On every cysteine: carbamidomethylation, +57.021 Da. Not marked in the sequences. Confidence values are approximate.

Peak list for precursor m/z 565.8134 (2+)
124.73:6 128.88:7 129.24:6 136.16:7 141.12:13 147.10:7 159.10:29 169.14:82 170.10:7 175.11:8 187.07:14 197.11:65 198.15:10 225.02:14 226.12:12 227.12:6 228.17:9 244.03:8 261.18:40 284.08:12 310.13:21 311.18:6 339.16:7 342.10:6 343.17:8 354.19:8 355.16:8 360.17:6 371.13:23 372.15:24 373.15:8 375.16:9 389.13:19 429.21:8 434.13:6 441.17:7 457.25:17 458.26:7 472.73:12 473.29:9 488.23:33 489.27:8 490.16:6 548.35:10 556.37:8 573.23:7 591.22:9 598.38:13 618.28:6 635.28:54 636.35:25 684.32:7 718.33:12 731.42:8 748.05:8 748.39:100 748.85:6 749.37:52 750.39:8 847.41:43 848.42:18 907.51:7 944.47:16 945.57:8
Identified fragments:
| m/z | ion |
|---|---|
| 748.39 | y6 |
| 169.14 | b2-H2O |
| 635.28 | y5 |
| 847.41 | y7 |
| 261.18 | y2 |
| 488.23 | y4 |
| 159.10 | a2 |
| 636.35 | y5 13C |
| 372.15 | y3-NH3 |
| 371.13 | y3-H2O |
| 389.13 | y3 |
| 848.42 | y7 13C |
| 944.47 | y8 |
| 187.07 | b2 |
| 284.08 | b3 |
| 472.73 | y8++ |
| 375.16 | y6++ |
| 945.57 | y8 13C |
| 244.03 | y2-NH3 |
| 355.16 | a4 |
| 373.15 | y3-NH3 13C |
| 489.27 | y4 13C |
| 147.10 | y1 |
| 618.28 | y5-NH3 |
Best candidate: GEPVLFVQNK (0.99)
Modified residues: none
Matched intensity: 58%
Bonds covered: 8 of 9
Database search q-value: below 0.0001
From protein: Multicopper oxidase, type 2 (Tery_5023, Q10UY9)
Order not shown by the fragments: G1-E2

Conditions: Sampled organism(s): Trichodesmium erythraeum IMS101. Recorded for this sample: strain: IMS101. The enzyme used for digestion was trypsin. For these measurements the instrument was Orbitrap Fusion. Fragment masses are of low resolution, good to about 0.5 m/z.